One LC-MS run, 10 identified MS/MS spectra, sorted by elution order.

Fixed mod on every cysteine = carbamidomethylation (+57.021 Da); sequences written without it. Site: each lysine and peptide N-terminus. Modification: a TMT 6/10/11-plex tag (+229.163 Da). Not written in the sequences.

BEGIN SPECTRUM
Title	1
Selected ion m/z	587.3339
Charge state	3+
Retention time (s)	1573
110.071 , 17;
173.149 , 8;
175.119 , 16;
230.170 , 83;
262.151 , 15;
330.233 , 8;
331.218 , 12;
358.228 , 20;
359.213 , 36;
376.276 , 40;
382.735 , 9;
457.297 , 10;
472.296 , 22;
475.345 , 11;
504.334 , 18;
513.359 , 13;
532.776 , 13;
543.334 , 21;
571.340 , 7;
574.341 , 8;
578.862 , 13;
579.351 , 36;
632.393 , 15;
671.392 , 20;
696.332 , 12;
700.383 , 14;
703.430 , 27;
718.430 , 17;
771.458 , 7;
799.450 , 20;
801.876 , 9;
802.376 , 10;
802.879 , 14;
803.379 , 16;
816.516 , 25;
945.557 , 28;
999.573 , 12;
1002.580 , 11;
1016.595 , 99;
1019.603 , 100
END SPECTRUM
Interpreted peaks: 110.071 is immonium H, 230.170 is whole tag, 376.276 is y1, 382.735 is b5(2+), 513.359 is b3
Best candidate: VIAHNQYQNSK, probable, 90%
Mods: only the fixed ones | Explained intensity: 18%

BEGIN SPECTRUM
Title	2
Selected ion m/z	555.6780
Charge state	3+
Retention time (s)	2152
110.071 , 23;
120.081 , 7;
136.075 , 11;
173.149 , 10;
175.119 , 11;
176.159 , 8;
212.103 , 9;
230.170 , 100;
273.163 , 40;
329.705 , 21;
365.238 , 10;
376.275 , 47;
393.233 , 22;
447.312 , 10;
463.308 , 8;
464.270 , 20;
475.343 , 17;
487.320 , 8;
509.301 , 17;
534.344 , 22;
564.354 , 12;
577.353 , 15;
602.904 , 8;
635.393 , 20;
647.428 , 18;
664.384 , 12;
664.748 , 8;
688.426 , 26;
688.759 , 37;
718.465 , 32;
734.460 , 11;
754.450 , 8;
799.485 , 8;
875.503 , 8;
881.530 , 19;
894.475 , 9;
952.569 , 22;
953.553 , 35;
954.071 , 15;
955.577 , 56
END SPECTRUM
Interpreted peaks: 136.075 is immonium Y, 230.170 is whole tag, 376.275 is y1, 894.475 is y5
Best candidate: KLAPEYEK, probable, 90%
Mods: only the fixed ones | Explained intensity: 21% | Protein's organism: Mus musculus

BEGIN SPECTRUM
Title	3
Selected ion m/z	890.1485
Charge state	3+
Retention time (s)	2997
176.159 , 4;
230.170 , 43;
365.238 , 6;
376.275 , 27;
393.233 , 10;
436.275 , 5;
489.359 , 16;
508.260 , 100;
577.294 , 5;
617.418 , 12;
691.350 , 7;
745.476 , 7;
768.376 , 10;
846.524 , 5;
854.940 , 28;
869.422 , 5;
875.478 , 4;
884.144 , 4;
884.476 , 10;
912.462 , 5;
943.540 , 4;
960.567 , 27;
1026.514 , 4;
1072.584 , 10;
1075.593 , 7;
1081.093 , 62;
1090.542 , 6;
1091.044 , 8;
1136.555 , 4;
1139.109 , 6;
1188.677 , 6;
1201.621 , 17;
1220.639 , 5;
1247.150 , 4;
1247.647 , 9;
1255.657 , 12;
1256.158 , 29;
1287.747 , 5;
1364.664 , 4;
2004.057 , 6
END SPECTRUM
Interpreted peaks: 230.170 is whole tag, 365.238 is a1, 376.275 is y1, 393.233 is b1, 489.359 is y2, 508.260 is b2, 577.294 is b7(2+), 617.418 is y3, 691.350 is b9(2+), 745.476 is y4, 768.376 is b4, 846.524 is y5, 854.940 is b12(2+), 869.422 is b5, 884.144 is precursor-H2O(3+), 884.476 is precursor-NH3(3+), 943.540 is y6-NH3, 960.567 is y6, 1026.514 is b15(2+), 1072.584 is y16-NH3(2+), 1075.593 is y7, 1081.093 is y16(2+), 1090.542 is b16(2+), 1091.044 is b16(2+) 13C, 1136.555 is b7-NH3, 1188.677 is y8, 1287.747 is y9, 1364.664 is b9-NH3
Best candidate: YDPYTQRVEVLDNTQQLK, confident, 99%
Mods: only the fixed ones | Explained intensity: 81% | Protein's organism: Mus musculus

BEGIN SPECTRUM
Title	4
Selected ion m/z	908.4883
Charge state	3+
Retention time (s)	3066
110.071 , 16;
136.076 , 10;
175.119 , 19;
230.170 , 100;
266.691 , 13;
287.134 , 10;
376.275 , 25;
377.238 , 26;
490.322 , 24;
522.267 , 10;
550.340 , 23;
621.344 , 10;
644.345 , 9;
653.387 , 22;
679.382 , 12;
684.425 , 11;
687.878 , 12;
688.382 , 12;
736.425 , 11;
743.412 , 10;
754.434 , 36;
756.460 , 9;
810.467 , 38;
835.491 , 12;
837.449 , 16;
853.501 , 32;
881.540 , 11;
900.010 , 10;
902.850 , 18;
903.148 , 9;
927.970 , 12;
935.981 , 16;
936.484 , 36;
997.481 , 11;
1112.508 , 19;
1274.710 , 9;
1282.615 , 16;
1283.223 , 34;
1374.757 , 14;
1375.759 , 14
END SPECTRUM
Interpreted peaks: 136.076 is immonium Y, 230.170 is whole tag, 266.691 is y2(2+), 376.275 is y1, 377.238 is b1, 490.322 is b2, 653.387 is b3, 687.878 is y11(2+), 688.382 is y11(2+) 13C, 736.425 is b4-H2O, 754.434 is b4, 835.491 is b5-H2O, 853.501 is b5, 935.981 is y16(2+), 1374.757 is y11, 1375.759 is y11 13C
Best candidate: FLYTVPNGNNPTGNSLTGDRK, probable, 90%
Mods: only the fixed ones | Explained intensity: 50% | Protein's organism: Mus musculus

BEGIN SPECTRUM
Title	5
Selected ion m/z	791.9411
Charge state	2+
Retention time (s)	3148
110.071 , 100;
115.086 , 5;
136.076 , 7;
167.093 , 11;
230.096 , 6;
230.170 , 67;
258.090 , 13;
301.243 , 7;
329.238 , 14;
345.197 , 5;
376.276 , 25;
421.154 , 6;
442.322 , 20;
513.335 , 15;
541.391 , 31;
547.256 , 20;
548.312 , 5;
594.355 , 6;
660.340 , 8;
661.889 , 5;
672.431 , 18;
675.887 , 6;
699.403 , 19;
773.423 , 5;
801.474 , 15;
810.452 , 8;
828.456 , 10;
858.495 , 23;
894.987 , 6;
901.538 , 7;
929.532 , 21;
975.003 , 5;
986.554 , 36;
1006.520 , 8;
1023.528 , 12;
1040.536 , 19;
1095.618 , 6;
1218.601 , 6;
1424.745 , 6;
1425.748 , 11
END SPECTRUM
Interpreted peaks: 136.076 is immonium Y, 230.170 is whole tag, 345.197 is b1, 547.256 is b3, 594.355 is b7(2+), 660.340 is b4, 675.887 is b8(2+), 773.423 is b5, 810.452 is y5
Best candidate: DSDILGKYVD, probable, 90%
Mods: only the fixed ones | Explained intensity: 21% | Protein's organism: Mus musculus
Apparently also in the isolation window: VLVMEGAGHPCYLDKPDEWHK [z=4] - 376.276 is y1, 442.322 is b2, 513.335 is y2, 541.391 is b3, 672.431 is b4, 801.474 is b5, 828.456 is y4, 858.495 is b6, 929.532 is b7, 986.554 is b8, 1040.536 is y6

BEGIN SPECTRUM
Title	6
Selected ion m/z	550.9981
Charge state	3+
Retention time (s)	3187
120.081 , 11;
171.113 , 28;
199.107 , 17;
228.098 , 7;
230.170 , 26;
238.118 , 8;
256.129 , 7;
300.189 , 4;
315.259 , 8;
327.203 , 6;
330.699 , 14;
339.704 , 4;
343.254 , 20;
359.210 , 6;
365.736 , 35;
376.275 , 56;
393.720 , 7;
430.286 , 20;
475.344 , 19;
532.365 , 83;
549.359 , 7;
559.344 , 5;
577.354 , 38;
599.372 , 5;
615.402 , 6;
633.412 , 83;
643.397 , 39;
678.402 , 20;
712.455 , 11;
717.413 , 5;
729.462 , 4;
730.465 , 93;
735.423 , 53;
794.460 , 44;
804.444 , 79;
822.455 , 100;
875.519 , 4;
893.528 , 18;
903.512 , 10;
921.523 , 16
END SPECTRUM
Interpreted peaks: 120.081 is immonium F, 171.113 is int PT-CO, 199.107 is int PT, 230.170 is whole tag, 238.118 is int PTG-H2O, 256.129 is int PTG, 315.259 is a1, 343.254 is b1, 365.736 is y5(2+), 376.275 is y1, 430.286 is b2, 475.344 is y2, 532.365 is y3, 549.359 is a3, 559.344 is b3-H2O, 577.354 is b3, 615.402 is y4-H2O, 633.412 is y4, 678.402 is b4, 712.455 is y5-H2O, 717.413 is b5-H2O, 730.465 is y5, 735.423 is b5, 794.460 is a6, 804.444 is b6-H2O, 822.455 is b6, 893.528 is a7, 903.512 is b7-H2O, 921.523 is b7
Best candidate: ISFTGSVPTGVK, confident, 99%
Mods: only the fixed ones | Explained intensity: 90% | Protein's organism: Mus musculus

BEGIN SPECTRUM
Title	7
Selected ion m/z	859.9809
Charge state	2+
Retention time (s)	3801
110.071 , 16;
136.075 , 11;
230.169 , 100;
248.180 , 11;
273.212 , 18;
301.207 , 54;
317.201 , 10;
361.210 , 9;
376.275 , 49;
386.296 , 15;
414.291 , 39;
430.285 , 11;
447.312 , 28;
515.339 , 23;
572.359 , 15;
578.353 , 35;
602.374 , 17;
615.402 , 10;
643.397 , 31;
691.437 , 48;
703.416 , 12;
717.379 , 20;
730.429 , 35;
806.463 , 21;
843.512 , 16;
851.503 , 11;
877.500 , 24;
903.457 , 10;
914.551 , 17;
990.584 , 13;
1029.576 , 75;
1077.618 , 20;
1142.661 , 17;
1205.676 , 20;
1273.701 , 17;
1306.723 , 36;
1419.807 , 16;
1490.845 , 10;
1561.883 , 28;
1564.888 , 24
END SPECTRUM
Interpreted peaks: 230.169 is whole tag, 361.210 is b1, 376.275 is y1, 602.374 is y3, 703.416 is y4, 717.379 is b4, 903.457 is b5
Best candidate: MLQDWITPEK, probable, 90%
Mods: only the fixed ones | Explained intensity: 22% | Protein's organism: Mus musculus

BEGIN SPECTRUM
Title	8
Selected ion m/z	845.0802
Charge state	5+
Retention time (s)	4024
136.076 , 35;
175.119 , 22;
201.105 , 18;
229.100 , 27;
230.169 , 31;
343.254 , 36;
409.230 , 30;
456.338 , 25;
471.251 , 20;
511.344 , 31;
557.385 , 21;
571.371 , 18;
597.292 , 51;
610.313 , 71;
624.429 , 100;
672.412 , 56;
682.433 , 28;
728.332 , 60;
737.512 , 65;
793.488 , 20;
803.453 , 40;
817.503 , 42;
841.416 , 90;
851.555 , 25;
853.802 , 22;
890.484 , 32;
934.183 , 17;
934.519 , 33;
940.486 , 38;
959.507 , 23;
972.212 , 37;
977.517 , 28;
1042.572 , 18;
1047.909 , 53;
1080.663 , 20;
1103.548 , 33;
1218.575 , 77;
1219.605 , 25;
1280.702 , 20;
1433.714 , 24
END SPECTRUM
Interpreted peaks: 136.076 is immonium Y, 230.169 is whole tag, 343.254 is b1, 511.344 is b3, 624.429 is b4, 672.412 is y8-NH3(2+), 737.512 is b5, 793.488 is y10(2+), 851.555 is b6, 853.802 is y18(3+), 934.183 is y20(3+), 934.519 is y20(3+) 13C, 1047.909 is y23(3+), 1080.663 is b8
Best candidate: IPALLNTQPMLQLEYTATDRHPQALKDVQTK, probable, 90%
Mods: only the fixed ones | Explained intensity: 37% | Protein's organism: Mus musculus

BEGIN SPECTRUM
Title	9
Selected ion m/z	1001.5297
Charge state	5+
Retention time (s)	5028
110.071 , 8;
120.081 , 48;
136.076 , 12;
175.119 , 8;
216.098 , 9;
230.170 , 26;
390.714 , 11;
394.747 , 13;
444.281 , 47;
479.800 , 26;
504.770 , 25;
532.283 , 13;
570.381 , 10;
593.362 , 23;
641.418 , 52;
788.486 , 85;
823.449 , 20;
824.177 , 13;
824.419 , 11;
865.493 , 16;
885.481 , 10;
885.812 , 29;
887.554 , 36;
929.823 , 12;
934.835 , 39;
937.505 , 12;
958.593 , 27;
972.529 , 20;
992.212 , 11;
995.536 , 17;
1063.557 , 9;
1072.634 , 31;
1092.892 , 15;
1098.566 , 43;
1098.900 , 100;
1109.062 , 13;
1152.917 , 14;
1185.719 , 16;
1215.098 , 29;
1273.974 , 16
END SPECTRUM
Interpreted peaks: 110.071 is immonium H, 120.081 is immonium F, 136.076 is immonium Y, 175.119 is y1, 216.098 is int NT, 230.170 is whole tag, 532.283 is y7(2+), 570.381 is b3, 641.418 is b4, 788.486 is b5, 823.449 is y12(2+), 865.493 is int PCLHK, 887.554 is b6, 937.505 is y14(2+), 958.593 is b7, 1063.557 is y7, 1072.634 is b8, 1098.566 is y24(3+), 1098.900 is y24(3+) 13C, 1109.062 is y17(2+), 1152.917 is y25(3+), 1185.719 is b9, 1215.098 is y19(2+)
Best candidate: LNLAFVANLFNTYPCLHKPDNNDIDLNLLEGESKEER, probable, 90%
Mods: only the fixed ones | Explained intensity: 65% | Protein's organism: Mus musculus

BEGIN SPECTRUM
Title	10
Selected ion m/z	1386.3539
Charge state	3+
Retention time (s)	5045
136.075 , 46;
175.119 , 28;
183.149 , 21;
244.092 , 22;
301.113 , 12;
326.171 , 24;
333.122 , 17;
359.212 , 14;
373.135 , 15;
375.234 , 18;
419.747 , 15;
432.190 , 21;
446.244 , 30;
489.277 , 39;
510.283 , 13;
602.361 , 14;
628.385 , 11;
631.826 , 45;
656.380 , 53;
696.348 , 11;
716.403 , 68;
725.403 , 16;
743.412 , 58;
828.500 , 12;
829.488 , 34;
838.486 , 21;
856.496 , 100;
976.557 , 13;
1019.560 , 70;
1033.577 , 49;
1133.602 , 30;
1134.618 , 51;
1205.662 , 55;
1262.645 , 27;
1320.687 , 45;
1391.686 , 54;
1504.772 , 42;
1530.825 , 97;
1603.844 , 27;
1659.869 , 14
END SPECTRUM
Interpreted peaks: 136.075 is immonium Y, 175.119 is y1, 244.092 is int NE, 301.113 is int QGD, 326.171 is int PID, 333.122 is int SMN, 359.212 is b1, 373.135 is int NEE, 375.234 is y3, 432.190 is int VSMN, 446.244 is b2, 489.277 is y4, 602.361 is y5, 628.385 is a4, 656.380 is b4, 716.403 is y6, 725.403 is b5-H2O, 743.412 is b5, 828.500 is a6, 829.488 is y7, 838.486 is b6-H2O, 856.496 is b6, 976.557 is y8, 1019.560 is b7, 1033.577 is y9, 1133.602 is b8, 1134.618 is y10, 1205.662 is y11, 1262.645 is b9, 1320.687 is y12, 1391.686 is b10, 1504.772 is b11, 1530.825 is y14, 1603.844 is b12, 1659.869 is y15
Best candidate: ESPLSLYNEELVSMNVQGDYEPIDATGFININSLR, confident, 99%
Mods: only the fixed ones | Explained intensity: 92% | Protein's organism: Mus musculus

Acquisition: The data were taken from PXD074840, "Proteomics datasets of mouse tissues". Organism(s): Mus musculus. The protein sample was treated with trypsin for digestion. Spectra from Orbitrap Exploris 240, fragmentation method HCD.